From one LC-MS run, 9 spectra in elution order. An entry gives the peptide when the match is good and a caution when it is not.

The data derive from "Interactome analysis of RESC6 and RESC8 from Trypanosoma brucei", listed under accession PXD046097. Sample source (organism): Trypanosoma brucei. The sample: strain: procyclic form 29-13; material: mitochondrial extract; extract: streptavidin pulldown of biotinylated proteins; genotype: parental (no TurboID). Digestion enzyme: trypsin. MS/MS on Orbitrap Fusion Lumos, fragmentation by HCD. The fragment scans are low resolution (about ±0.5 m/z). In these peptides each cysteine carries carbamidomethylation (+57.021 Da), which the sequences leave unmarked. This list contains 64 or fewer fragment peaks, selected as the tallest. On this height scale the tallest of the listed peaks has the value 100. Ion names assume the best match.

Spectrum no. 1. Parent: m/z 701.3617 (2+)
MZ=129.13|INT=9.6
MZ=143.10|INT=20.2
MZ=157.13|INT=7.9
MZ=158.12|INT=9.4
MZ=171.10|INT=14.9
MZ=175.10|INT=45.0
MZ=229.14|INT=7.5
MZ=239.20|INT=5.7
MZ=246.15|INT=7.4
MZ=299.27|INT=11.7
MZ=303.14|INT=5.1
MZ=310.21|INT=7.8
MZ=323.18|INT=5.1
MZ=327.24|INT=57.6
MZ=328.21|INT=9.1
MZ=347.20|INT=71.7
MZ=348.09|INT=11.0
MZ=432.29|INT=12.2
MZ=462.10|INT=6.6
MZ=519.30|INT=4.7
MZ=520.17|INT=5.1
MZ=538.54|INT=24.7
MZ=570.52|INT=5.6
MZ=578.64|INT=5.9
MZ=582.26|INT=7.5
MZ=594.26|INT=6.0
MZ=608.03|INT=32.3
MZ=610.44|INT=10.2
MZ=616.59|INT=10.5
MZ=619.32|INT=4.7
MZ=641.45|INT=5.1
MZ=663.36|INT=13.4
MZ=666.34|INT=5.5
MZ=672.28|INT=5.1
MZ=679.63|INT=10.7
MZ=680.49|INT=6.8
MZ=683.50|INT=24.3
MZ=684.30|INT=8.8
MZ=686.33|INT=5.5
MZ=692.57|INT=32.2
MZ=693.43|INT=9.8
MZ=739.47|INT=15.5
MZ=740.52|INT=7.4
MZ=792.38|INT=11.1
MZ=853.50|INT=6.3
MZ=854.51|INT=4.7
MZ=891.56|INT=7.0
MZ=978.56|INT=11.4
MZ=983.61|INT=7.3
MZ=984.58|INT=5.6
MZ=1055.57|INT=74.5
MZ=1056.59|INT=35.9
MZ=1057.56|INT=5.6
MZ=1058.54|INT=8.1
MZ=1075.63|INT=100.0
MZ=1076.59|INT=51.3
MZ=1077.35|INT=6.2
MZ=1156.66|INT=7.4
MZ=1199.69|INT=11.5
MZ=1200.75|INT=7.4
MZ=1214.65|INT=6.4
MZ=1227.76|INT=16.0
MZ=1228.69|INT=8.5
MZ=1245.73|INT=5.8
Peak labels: y1 +R at 175.10, y2 +A at 246.15, y3 +T at 347.20, y6 +NSD at 663.36, y7 +E at 792.38, y8 +V at 891.56, y9 +S at 978.56, y10 +P at 1075.63, y10(2+) at 538.54, y11(2+) +R at 616.59, b2 +AV at 171.10, b3 +R at 327.24, b6 +PSV at 610.44, b7 +E at 739.47, b8 +N at 853.50, b10 +SD at 1055.57, b11 +T at 1156.66, b12 +A at 1227.76, y1-H2O at 157.13, y1-NH3 at 158.12, y2-NH3 at 229.14, y6-H2O(2+) at 323.18, y10-NH3 at 1058.54, y11-NH3 at 1214.65, b3-NH3 at 310.21, a2 at 143.10, a3 at 299.27, a12 at 1199.69, parent-H2O(2+) at 692.57, b7 isotope at 740.52, b10 isotope at 1056.59, y10 isotope at 1076.59, b12 isotope at 1228.69
Likeliest peptide: AVRPSVENSDTAR
Confidence in the match: near certain, 99%
Alternatives: none
Molecular formula: C56H96N20O22; Error: +5.7 ppm

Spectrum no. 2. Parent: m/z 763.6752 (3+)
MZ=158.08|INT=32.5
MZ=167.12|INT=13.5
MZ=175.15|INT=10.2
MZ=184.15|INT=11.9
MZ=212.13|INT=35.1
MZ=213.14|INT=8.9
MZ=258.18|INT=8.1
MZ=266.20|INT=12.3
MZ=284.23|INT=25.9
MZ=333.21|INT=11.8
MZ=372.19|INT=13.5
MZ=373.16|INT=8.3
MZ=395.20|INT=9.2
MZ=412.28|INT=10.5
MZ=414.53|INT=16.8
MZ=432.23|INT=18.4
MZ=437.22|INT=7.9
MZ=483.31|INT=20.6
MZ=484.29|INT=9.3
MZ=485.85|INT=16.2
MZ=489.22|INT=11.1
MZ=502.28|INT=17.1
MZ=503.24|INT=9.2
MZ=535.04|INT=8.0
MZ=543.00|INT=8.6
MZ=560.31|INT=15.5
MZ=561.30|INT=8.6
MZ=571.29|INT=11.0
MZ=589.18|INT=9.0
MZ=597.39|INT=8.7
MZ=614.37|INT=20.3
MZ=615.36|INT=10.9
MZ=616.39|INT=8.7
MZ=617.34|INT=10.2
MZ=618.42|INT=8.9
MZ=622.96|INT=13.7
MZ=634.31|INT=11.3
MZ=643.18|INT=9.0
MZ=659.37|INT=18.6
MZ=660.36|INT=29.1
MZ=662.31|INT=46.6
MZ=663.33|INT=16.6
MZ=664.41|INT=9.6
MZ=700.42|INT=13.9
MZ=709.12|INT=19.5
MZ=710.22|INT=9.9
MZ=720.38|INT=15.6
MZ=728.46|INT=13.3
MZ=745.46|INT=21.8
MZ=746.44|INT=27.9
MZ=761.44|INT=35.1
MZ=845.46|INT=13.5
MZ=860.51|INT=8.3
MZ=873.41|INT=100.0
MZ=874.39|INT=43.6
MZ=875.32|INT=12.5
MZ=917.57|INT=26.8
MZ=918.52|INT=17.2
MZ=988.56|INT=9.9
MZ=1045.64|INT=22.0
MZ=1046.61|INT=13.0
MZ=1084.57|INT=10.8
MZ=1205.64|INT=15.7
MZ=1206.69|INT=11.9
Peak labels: y2 +HK at 284.23, y3 +Q at 412.28, y4 +A at 483.31, y5 +M at 614.37, y6 +F at 761.44, y7 +V at 860.51, y8 +G at 917.57, y9 +A at 988.56, y10 +G at 1045.64, y11 +C at 1205.64, y12(2+) +N at 660.36, y13(2+) +P at 709.12, b2 +TR at 258.18, b4 +DE at 502.28, b5 +C at 662.31, b7 +PN at 873.41, b7(2+) at 437.22, b8(2+) +P at 485.85, b9 +N at 1084.57, b9(2+) at 543.00, b10(2+) +C at 622.96, y2-H2O at 266.20, y5 isotope at 615.36, b5 isotope at 663.33, b7 isotope at 874.39, y8 isotope at 918.52, y10 isotope at 1046.61, y11 isotope at 1206.69
Likeliest peptide: TRDECPNPNCGAGVFMAQHK
Confidence in the match: near certain, 99%
Alternatives: none
Molecular formula: C93H145N31O31S3; Error: +6.7 ppm

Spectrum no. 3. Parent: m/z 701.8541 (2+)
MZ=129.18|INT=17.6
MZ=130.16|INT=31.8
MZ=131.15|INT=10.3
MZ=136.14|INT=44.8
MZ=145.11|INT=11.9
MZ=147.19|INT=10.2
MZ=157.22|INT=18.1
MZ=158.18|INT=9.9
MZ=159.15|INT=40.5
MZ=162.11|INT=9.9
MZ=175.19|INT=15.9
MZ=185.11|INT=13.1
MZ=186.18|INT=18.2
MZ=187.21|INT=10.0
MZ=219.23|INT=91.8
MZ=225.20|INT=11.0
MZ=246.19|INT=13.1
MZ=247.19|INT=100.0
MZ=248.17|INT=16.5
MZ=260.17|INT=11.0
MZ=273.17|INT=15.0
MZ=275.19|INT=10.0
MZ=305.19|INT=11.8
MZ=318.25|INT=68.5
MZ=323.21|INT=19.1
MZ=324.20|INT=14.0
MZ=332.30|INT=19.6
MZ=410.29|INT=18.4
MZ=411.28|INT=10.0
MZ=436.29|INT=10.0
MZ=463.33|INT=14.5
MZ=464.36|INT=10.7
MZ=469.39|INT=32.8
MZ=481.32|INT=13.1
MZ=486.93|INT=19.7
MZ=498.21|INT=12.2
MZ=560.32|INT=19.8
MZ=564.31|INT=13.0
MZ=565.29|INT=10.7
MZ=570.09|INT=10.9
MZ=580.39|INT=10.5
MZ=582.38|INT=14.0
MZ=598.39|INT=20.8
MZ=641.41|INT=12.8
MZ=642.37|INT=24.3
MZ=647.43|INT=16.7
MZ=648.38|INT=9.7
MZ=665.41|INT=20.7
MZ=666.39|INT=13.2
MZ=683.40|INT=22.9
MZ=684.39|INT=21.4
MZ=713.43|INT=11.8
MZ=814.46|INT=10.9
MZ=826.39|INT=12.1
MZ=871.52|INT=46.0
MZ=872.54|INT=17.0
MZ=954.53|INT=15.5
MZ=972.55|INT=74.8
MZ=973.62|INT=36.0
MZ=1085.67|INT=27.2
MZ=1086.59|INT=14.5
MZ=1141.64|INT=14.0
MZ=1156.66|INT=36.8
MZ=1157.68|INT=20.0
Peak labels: y1 +K at 147.19, y2 +Q at 275.19, y3 +G at 332.30, y4 +H at 469.39, y5 +E at 598.39, y6 +D at 713.43, y7 +T at 814.46, y8 +G at 871.52, y8(2+) at 436.29, y9 +T at 972.55, y9(2+) at 486.93, y10 +L at 1085.67, y11 +A at 1156.66, b2 +VF at 247.19, b3 +A at 318.25, y1-H2O at 129.18, y1-NH3 at 130.16, y5-H2O at 580.39, y9-H2O at 954.53, a2 at 219.23, y8 isotope at 872.54, y9 isotope at 973.62, y10 isotope at 1086.59, y11 isotope at 1157.68
Likeliest peptide: VFALTGTDEHGQK
Confidence in the match: near certain, 99%
Alternatives: none
Molecular formula: C61H95N17O21; Error: +3.4 ppm

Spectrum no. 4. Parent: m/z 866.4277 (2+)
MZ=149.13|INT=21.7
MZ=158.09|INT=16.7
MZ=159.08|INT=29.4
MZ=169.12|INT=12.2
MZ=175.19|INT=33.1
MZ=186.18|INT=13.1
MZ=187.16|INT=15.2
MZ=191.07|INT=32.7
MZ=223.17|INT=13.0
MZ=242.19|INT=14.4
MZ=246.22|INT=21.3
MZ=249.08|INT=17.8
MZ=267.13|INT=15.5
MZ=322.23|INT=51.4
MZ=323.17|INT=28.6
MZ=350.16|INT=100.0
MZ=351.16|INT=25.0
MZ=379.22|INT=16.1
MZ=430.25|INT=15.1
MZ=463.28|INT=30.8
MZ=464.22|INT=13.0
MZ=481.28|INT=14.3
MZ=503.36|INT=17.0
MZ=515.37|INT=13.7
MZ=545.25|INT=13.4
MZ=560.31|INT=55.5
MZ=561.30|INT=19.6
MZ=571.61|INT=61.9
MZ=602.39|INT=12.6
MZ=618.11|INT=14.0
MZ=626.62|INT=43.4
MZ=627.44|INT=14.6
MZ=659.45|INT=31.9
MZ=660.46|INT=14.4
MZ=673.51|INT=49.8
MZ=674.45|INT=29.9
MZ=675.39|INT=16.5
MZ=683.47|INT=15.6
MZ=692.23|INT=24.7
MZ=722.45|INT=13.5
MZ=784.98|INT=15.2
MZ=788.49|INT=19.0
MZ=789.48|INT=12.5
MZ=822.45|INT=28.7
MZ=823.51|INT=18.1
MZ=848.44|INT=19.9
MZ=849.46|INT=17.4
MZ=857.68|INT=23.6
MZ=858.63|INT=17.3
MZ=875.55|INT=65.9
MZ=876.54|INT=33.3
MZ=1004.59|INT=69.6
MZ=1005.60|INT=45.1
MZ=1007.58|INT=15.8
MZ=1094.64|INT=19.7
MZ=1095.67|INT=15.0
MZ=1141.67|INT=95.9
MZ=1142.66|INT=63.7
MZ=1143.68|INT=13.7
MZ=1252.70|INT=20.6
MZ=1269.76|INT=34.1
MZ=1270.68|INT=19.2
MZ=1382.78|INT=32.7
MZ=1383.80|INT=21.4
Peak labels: y1 +R at 175.19, y4 +VQL at 515.37, y5 +S at 602.39, y6 +A at 673.51, y7 +D at 788.49, y8 +S at 875.55, y9 +E at 1004.59, y10 +H at 1141.67, y10(2+) at 571.61, y11 +Q at 1269.76, y12 +L at 1382.78, y12(2+) at 692.23, y13(2+) +W at 784.98, b2 +YW at 350.16, b3 +L at 463.28, y1-NH3 at 158.09, y11-NH3 at 1252.70, a2 at 322.23, parent-H2O(2+) at 857.68, immonium W at 159.08, b2 isotope at 351.16, b3 isotope at 464.22, y7 isotope at 789.48, y8 isotope at 876.54, y9 isotope at 1005.60, y10 isotope at 1142.66, y11 isotope at 1270.68, y12 isotope at 1383.80
Likeliest peptide: YWLQHESDASVQLR
Confidence in the match: near certain, 99%
Alternatives: none
Molecular formula: C77H114N22O24; Error: +1.9 ppm

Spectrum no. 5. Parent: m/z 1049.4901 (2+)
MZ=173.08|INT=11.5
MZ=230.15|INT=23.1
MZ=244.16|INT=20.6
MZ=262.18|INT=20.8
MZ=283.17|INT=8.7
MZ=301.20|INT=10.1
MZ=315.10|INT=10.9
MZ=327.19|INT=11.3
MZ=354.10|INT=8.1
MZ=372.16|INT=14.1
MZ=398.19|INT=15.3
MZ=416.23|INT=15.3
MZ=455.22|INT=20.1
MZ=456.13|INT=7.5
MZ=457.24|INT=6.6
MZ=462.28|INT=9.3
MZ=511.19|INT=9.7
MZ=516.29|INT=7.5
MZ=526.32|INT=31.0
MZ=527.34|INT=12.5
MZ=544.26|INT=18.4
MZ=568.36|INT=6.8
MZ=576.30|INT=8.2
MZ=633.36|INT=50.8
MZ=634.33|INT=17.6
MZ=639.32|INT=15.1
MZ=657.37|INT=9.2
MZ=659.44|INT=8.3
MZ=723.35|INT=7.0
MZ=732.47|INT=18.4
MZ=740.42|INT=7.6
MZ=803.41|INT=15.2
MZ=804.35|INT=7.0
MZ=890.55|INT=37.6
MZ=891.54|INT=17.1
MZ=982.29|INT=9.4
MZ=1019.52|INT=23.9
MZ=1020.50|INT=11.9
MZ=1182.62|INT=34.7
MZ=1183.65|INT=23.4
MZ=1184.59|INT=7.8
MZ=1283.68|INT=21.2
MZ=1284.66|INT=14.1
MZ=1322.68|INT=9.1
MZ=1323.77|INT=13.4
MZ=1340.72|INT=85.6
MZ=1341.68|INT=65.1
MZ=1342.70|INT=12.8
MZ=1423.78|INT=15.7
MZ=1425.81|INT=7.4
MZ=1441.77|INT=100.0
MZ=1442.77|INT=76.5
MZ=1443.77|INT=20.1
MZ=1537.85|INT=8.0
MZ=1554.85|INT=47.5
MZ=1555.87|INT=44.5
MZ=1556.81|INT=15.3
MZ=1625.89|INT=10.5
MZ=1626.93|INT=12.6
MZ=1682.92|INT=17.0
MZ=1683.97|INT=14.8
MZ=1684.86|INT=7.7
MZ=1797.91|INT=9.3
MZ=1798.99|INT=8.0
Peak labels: no assignments
Likeliest peptide: unknown

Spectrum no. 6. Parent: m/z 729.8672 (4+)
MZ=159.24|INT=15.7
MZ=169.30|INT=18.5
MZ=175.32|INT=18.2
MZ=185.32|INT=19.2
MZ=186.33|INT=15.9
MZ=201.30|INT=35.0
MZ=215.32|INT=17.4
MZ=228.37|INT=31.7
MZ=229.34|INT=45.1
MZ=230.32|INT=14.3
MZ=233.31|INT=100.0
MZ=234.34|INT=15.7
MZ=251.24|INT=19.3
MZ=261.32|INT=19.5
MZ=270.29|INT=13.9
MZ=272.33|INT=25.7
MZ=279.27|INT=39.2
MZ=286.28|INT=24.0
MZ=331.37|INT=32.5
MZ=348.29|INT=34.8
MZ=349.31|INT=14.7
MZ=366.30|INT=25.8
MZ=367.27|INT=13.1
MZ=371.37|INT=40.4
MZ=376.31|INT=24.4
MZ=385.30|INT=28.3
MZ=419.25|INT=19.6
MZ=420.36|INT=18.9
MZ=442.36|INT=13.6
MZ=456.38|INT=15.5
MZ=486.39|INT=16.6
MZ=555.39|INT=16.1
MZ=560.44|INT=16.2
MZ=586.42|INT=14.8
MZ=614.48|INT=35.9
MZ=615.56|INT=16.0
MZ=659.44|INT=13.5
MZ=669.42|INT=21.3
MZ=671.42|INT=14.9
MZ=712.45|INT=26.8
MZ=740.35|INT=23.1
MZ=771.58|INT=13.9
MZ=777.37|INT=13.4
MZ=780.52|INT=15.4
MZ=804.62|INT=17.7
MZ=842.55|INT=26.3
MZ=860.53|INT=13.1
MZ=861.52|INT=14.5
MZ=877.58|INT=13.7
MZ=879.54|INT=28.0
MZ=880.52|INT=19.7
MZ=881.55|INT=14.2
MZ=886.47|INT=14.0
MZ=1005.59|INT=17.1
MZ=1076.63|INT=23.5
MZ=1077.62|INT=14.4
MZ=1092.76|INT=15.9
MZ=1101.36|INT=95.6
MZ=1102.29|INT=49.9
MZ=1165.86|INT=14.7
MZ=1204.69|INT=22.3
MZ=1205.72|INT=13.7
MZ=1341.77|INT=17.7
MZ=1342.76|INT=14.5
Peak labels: y1 +R at 175.32, y2 +P at 272.33, y3 +V at 371.37, y4 +D at 486.39, y5 +Q at 614.48, y7 +LD at 842.55, y8 +Y at 1005.59, y9 +A at 1076.63, y10 +Q at 1204.69, y11 +H at 1341.77, y11(2+) at 671.42, y18(2+) at 1101.36, y19(3+) +K at 777.37, y22(3+) +DIV at 886.47, b2 +FI at 261.32, b3 +D at 376.31, b11(2+) at 669.42, y6-NH3 at 712.45, a2 at 233.31, a3 at 348.29, a5 at 560.44, y5 isotope at 615.56, y9 isotope at 1077.62, y10 isotope at 1205.72, y11 isotope at 1342.76
Likeliest peptide: FIDIVKPMEYTTHHQAYLDQDVPR
Confidence in the match: near certain, 99%
Alternatives: none
Molecular formula: C132H198N34O39S; Error: +4.1 ppm

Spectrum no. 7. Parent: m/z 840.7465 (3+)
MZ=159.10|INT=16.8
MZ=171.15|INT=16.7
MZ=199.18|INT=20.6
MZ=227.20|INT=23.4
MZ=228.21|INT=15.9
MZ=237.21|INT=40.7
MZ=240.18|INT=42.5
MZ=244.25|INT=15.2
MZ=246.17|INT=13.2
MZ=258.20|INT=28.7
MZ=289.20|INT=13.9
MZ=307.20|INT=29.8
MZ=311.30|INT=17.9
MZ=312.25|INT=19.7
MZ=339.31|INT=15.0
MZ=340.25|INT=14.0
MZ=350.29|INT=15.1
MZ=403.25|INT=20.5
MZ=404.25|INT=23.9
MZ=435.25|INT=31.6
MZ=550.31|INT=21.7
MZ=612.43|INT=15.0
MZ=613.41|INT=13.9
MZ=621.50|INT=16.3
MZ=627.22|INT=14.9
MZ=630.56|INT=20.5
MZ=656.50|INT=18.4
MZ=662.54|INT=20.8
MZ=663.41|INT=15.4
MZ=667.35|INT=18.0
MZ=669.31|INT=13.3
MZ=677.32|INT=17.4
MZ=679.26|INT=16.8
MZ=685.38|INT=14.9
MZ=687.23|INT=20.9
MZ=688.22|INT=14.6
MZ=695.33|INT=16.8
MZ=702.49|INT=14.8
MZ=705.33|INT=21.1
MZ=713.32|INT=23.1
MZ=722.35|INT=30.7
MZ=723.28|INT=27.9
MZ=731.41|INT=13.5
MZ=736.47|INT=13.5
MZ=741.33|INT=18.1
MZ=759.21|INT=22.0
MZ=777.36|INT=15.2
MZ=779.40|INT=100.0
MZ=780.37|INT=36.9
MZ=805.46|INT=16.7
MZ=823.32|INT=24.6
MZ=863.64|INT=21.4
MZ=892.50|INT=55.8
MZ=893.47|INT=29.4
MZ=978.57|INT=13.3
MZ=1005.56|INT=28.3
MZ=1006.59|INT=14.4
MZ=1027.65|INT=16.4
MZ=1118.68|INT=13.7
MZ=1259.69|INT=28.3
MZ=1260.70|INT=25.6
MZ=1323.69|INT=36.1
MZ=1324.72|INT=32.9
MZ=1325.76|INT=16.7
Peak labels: y2 +CK at 307.20, y4 +GA at 435.25, y5 +D at 550.31, y7 +GD at 722.35, y8 +G at 779.40, y9 +I at 892.50, y10 +L at 1005.56, y11 +L at 1118.68, b2 +VH at 237.21, b3 +L at 350.29, b4(2+) +E at 240.18, b6 +KE at 736.47, b8 +IE at 978.57, y2-H2O at 289.20, y7-NH3 at 705.33, y8 isotope at 780.37, y9 isotope at 893.47, y10 isotope at 1006.59
Likeliest peptide: VHLEKEIETYCLLIGGDDGACK
Confidence in the match: near certain, 99%
Alternatives: none
Molecular formula: C108H174N28O37S2; Error: +5.6 ppm

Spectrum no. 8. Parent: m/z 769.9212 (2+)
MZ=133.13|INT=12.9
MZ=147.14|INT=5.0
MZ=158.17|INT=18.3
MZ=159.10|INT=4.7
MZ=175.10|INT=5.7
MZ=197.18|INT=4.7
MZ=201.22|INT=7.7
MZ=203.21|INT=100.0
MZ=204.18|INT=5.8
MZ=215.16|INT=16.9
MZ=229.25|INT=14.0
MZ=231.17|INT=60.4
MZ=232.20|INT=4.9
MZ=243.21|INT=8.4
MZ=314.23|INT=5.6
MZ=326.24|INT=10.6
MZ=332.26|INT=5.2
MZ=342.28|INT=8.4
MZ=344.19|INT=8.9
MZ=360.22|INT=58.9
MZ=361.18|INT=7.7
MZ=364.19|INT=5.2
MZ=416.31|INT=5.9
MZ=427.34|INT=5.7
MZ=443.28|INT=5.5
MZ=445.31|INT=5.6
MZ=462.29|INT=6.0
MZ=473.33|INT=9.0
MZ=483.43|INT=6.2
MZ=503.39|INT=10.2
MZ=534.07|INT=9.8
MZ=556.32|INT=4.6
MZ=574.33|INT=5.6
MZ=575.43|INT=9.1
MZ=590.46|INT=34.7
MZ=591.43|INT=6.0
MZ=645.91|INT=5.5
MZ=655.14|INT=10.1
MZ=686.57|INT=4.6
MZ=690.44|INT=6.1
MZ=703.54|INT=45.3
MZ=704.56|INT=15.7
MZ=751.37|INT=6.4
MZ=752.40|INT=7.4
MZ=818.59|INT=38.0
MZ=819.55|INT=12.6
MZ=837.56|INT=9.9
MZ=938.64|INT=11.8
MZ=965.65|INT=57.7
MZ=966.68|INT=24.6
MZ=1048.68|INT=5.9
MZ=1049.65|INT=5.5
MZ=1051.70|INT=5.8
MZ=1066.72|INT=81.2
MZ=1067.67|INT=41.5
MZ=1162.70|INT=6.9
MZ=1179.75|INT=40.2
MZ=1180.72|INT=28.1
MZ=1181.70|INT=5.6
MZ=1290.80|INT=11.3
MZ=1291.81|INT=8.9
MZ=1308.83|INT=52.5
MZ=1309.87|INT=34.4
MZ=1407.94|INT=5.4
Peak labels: y1 +K at 147.14, y3 +LR at 416.31, y4 +S at 503.39, y5 +S at 590.46, y6 +L at 703.54, y7 +D at 818.59, y8 +F at 965.65, y8(2+) at 483.43, y9 +T at 1066.72, y9(2+) at 534.07, y10 +L at 1179.75, y11 +E at 1308.83, y11(2+) at 655.14, y12 +V at 1407.94, b2 +MV at 231.17, b3 +E at 360.22, b4 +L at 473.33, b5 +T at 574.33, y6-NH3 at 686.57, y9-H2O at 1048.68, y10-NH3 at 1162.70, y11-H2O at 1290.80, y11-H2O(2+) at 645.91, b3-H2O at 342.28, b5-H2O at 556.32, a2 at 203.21, a3 at 332.26, a4 at 445.31, b3 isotope at 361.18, y5 isotope at 591.43, y6 isotope at 704.56, y7 isotope at 819.55, y8 isotope at 966.68, y9 isotope at 1067.67, y10 isotope at 1180.72, y11 isotope at 1309.87
Likeliest peptide: MVELTFDLSSLRK
Confidence in the match: near certain, 99%
Alternatives: none
Molecular formula: C68H115N17O21S; Error: +6.8 ppm

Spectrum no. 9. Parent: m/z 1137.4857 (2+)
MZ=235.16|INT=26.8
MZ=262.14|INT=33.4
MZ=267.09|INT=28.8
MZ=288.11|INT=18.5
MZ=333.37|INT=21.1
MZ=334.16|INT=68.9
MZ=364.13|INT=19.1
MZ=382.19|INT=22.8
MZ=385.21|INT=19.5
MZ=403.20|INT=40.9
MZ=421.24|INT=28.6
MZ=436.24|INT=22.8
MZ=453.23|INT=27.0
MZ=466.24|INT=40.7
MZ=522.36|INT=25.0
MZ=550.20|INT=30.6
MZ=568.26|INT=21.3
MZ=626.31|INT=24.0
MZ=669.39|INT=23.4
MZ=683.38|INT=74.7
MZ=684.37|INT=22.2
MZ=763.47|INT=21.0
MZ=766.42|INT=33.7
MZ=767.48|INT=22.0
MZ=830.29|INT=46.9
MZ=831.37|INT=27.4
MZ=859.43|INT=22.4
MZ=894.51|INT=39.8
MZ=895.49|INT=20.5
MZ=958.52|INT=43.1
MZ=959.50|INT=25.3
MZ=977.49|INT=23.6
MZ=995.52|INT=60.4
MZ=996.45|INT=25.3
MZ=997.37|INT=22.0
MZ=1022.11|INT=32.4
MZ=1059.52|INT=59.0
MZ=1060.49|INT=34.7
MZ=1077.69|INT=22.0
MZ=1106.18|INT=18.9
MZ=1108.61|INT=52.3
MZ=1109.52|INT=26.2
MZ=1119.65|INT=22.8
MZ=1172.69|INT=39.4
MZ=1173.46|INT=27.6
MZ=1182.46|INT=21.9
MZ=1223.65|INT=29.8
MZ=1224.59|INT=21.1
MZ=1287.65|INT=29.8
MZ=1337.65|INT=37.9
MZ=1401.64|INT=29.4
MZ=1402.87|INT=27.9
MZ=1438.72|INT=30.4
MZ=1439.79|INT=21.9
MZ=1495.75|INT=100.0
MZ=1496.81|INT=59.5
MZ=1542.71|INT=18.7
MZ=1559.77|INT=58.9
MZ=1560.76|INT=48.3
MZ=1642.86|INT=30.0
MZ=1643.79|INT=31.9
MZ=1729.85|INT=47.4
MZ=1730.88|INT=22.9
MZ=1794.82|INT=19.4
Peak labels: y2 +SR at 262.14, y4 +GF at 466.24, y5 +C at 626.31, y6 +G at 683.38, y7 +M(+15.99) at 830.29, y8 +Q at 958.52, y9 +T at 1059.52, y10 +L at 1172.69, y11 +D at 1287.65, y12 +N at 1401.64, y14 +GT at 1559.77, b3 +ADF at 334.16, b5 +FS at 568.26, y14-NH3 at 1542.71, b5-H2O at 550.20, a4 at 453.23, y6 isotope at 684.37, y7 isotope at 831.37, y9 isotope at 1060.49, y14 isotope at 1560.76
Likeliest peptide: ADFFSFGTNDLTQM(+15.99)GCGFSR
Confidence in the match: near certain, 98%
Alternatives: none
Molecular formula: C98H140N26O33S2; Error: +2.2 ppm